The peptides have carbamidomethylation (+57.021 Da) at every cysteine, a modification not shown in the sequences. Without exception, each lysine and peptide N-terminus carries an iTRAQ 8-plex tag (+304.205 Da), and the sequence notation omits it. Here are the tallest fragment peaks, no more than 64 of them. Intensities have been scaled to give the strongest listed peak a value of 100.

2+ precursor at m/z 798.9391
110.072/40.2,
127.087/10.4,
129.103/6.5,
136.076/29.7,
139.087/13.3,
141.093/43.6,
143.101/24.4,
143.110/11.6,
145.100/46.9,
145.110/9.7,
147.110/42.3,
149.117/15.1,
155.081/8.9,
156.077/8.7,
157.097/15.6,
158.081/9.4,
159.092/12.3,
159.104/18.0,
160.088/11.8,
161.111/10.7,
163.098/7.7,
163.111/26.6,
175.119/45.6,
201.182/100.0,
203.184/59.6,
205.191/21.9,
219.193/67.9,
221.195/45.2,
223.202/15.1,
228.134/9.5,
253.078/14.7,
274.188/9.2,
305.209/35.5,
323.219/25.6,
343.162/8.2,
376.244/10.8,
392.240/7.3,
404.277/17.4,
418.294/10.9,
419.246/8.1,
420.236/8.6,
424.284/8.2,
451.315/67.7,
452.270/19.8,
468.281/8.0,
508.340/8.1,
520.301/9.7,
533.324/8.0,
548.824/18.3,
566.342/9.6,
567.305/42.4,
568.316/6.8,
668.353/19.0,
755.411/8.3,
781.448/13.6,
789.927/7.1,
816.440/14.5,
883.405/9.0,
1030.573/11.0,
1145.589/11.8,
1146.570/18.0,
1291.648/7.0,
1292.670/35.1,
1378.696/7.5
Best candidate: FDTISYDK - near certain, 98%
Calculated mass: 1595.8656 Da
Precursor error: -1.3 ppm
Intensity explained: 19%
Cleavages seen: 6 of 7
Species: Penaeus vannamei
Measured neutral mass: 1595.864 Da
Cleavage: one end was not made by the enzyme
Order not fixed by the main ion series: S5-Y6
Annotated peaks:
- 136.076: Y immonium
- 424.284: a1
- 451.315: y1
- 566.342: y2
- 567.305: b2
- 668.353: b3
- 781.448: b4
- 789.927: p-H2O 2+
- 816.440: y4
- 1030.573: y6
- 1145.589: y7
- 1146.570: b7

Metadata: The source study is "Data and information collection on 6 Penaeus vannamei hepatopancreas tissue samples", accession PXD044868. Source organism: Penaeus vannamei. Conditions of this sample: material: hepatopancreas; treatment: white spot syndrome virus infection; time: 12 h post infection. Protease used: trypsin. The instrument used was Q Exactive HF.